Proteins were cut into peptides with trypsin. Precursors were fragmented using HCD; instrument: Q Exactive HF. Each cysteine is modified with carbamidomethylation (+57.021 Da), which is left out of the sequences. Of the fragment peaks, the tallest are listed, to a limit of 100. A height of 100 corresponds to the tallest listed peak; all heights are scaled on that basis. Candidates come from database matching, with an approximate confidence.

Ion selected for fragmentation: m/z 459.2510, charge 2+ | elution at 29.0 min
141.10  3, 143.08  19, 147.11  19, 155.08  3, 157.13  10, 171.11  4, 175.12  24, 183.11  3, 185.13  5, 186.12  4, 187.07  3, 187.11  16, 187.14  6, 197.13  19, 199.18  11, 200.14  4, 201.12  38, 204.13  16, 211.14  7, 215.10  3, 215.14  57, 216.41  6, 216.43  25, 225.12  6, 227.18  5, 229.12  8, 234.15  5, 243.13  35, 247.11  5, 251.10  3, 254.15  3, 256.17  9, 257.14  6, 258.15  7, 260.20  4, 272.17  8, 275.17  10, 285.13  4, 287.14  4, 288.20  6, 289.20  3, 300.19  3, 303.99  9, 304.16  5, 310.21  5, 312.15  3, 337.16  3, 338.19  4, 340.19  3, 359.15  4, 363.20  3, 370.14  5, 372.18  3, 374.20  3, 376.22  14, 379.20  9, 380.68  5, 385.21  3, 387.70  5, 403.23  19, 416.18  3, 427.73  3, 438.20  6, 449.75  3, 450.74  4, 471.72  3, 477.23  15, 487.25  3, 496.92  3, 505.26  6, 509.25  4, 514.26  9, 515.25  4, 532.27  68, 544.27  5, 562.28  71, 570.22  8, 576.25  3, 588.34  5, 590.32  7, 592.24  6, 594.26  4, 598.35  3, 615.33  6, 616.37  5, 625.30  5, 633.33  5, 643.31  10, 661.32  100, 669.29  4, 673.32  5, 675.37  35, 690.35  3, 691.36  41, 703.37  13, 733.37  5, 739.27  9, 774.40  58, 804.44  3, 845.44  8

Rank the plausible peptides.
ELIGETAGK
Confidence in the match: secure

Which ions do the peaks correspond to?
y6: 562.28
a2: 215.14
b2: 243.13
y7: 675.37
y1: 147.11
y2-NH3: 187.11
y2: 204.13
y4: 376.22
y3: 275.17
y3-NH3: 258.15
y5: 505.26
b2-H2O: 225.12
y6-H2O: 544.27
y7^2: 338.19
y2-H2O: 186.12
int. GETA: 359.15
y5-H2O: 487.25

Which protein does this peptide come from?
Argininosuccinate lyase (ASL, Q3SZJ0), residues 98 to 106.